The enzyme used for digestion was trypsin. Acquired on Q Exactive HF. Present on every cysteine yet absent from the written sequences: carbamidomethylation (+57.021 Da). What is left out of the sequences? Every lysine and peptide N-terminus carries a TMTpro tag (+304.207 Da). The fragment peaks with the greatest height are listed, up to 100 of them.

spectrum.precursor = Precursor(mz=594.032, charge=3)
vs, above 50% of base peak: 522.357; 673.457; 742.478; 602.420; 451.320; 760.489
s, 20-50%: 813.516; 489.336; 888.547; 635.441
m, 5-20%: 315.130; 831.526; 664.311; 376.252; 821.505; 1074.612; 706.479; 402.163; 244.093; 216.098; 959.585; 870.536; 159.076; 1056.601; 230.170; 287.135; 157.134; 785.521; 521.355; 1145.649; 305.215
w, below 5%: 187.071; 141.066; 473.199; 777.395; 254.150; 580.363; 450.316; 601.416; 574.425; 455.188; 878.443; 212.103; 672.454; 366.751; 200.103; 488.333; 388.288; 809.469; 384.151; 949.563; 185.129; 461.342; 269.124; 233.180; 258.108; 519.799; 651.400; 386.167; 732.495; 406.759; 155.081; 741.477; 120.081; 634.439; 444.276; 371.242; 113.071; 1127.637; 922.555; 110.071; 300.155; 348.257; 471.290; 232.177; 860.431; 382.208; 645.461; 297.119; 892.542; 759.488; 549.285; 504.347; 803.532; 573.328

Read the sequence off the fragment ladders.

Precursor neutral mass is 1779.074 Da (m/z 594.032, charge state 3+).

Series: y; read from: C-terminus; start: water plus a proton (19.018):
y1 451.320: +432.302 = K(+304.21)
y2 522.357: +71.037 = A
y3 635.441: +113.084 = L/I
y4 706.479: +71.038 = A
y5 821.505: +115.026 = D
y6 892.542: +71.037 = A
y7 949.563: +57.021 = G
Step from the last y ion to MH+: 830.52 = an unassigned stretch

b ions read from the N-terminal end; the starting point is a proton (1.007):
b1 376.252: +375.245 = A with the terminal +304.21
b2 489.336: +113.084 = L/I
b3 602.420: +113.084 = L/I
b4 673.457: +71.037 = A
b5 760.489: +87.032 = S
b6 831.526: +71.037 = A
b7 888.547: +57.021 = G
b8 959.585: +71.038 = A
b9 1074.612: +115.027 = D
b10 1145.649: +71.037 = A
The last b ion falls 616.42 short of MH+ minus water, which corresponds to an unassigned stretch

The assignment is ALIASAGADALAK, and calculation gives its mass as 1779.075 Da. The steps do not tell L from I, so the letters chosen there are not shown by the ladders.

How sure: 99%
Peaks accounted for: 522.357 is y2, 673.457 is b4, 742.478 is b5-H2O, 602.420 is b3, 451.320 is y1, 760.489 is b5, 813.516 is b6-H2O, 489.336 is b2, 888.547 is b7, 635.441 is y3, 315.130 is internal AGAD, 831.526 is b6, 376.252 is b1, 821.505 is y5, 1074.612 is b9, 706.479 is y4, 244.093 is internal GAD, 216.098 is internal SAG, 959.585 is b8, 870.536 is b7-H2O, 159.076 is internal AS, 1056.601 is b9-H2O, 287.135 is internal ASAG, 157.134 is internal IA-CO, 1145.649 is b10, 305.215 is whole tag, 187.071 is internal AD, 141.066 is internal AS-H2O, 574.425 is a3, 200.103 is internal AGA, 949.563 is y7, 185.129 is internal IA, 461.342 is a2, 258.108 is internal ADA, 732.495 is a5, 1127.637 is b10-H2O, 300.155 is internal DAL, 348.257 is a1, 645.461 is a4, 892.542 is y6, 504.347 is y2-H2O, 803.532 is a6
Likely interfering peptide: DEDITESQNILSAAEK (4+), giving 549.285 is b2, 580.363 is y2, 651.400 is y3, 664.311 is b3, 777.395 is b4, 809.469 is y5, 878.443 is b5, 922.555 is y6